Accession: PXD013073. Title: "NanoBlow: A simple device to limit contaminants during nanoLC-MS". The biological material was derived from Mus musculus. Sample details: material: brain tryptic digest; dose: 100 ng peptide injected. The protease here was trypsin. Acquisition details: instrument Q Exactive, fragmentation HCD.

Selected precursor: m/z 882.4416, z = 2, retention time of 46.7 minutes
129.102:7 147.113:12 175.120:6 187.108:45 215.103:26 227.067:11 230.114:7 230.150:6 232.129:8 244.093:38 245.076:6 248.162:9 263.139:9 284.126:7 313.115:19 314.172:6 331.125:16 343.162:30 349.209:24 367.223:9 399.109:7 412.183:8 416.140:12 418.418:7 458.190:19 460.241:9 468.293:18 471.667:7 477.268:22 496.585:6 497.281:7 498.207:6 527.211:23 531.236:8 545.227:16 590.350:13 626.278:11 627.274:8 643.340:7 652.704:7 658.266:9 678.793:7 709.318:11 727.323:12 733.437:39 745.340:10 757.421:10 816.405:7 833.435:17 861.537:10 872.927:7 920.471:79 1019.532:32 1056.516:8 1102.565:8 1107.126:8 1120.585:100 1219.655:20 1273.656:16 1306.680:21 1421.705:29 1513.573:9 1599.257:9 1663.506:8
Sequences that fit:
#1 DVQDSVTVSNEIQTTK	0.99
Modifications: none; Formula: C72H122N20O31; Monoisotopic mass: 1762.8585 Da; Error: +5.8 ppm; Matched intensity: 69%; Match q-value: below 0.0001; Protein: F-actin-capping protein subunit alpha (Capza1, Q3UJV2); Position in protein: 211-226; Observed mass: 1762.869 Da; Residues whose order the peaks leave open: D1-V2, N10-E11
Interpreted peaks:
  1120.585 y10
  920.471 y8
  187.108 a2
  244.093 internal QD
  1019.532 y9
  343.162 b3
  1421.705 y13
  215.103 b2
  349.209 y3
  527.211 b5-H2O
  477.268 y4
  1306.680 y12
  1219.655 y11
  458.190 b4
  313.115 internal QDS-H2O
  833.435 y7
  545.227 b5
  331.125 internal QDS
  590.350 y5
  147.113 y1
  727.323 b7-H2O
  626.278 b6-H2O
  745.340 b7
  248.162 y2
  460.241 y4-NH3
  1102.565 y10-H2O
  627.274 b6-NH3
  816.405 y7-NH3
  129.102 y1-H2O
  230.114 internal QT
  230.150 y2-H2O